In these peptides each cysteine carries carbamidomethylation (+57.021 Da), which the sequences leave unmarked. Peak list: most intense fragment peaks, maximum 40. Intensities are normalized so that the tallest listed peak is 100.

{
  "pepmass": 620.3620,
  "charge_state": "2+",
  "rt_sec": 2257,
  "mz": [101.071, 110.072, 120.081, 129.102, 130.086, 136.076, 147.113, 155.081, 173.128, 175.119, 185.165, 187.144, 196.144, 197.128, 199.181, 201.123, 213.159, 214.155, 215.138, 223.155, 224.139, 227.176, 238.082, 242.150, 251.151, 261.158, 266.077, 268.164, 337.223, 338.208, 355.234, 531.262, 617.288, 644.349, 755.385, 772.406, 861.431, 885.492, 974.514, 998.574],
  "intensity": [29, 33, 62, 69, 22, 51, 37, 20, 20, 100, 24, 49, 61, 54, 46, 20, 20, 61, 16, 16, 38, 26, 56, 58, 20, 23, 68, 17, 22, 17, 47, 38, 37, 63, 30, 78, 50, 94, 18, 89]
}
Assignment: QLLLQLNNQR (confidence 99%)
Mods: none
Calculated monoisotopic mass: 1238.7095 Da
Bond coverage: 6 of 9
Assignments:
  175.119 y1
  885.492 y7
  998.574 y8
  772.406 y6
  644.349 y5
  214.155 a2
  242.150 b2
  355.234 b3
  199.181 internal LL-CO
  531.262 y4
  224.139 b2-H2O
  755.385 y6-NH3
  101.071 a1
  227.176 internal LL
  337.223 b3-H2O
  338.208 b3-NH3

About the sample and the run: Sample details: run type: standard. Precursor fragmentation: HCD. Origin: chemical peptide synthesis.